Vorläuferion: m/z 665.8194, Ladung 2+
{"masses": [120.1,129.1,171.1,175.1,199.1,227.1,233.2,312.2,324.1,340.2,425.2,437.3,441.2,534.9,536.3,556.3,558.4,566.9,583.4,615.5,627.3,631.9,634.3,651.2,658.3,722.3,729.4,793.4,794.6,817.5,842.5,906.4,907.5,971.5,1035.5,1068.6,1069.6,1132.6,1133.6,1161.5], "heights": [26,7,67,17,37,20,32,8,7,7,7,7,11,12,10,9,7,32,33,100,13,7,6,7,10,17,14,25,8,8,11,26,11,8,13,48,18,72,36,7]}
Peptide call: TPPELAADVM[Oxidation]DR - 0.99
Mods: oxidation on M10
Calculated mass: 1329.6235 Da
Source protein: Cell shape-determining protein MreB (mreB, B8I6P9)
Residues: 268-279
Protein's organism: Ruminiclostridium cellulolyticum
Stretches of unproven order: M10-D11
Peak labels: a_2 (171.1), y_1 (175.1), b_2 (199.1), b_4 (425.2), y_3 (437.3), y_4 (536.3), y_10²⁺ (566.9), y_11²⁺ (615.5), y_5-NH3 (634.3), y_5 (651.2), y_6 (722.3), y_7 (793.4), y_8 (906.4), y_8 isotope (907.5), y_9 (1035.5), y_10 (1132.6), y_10 isotope (1133.6)

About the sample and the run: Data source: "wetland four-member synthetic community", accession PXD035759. Experimental condition: organism: Ruminiclostridium cellulolyticum + Desulfovibrio vulgaris + Methanospirillum hungatei + Methanosaeta concilii; strain: H10 + Hildenborough + JF-1 + GP6; material: cells (quad-culture cell pellet); medium: modified VM medium with 10 g/L cellulose. The protease used was trypsin. Instrument = LTQ Orbitrap Elite; fragmentation = HCD. Expect fragment mass errors of up to 0.5 m/z.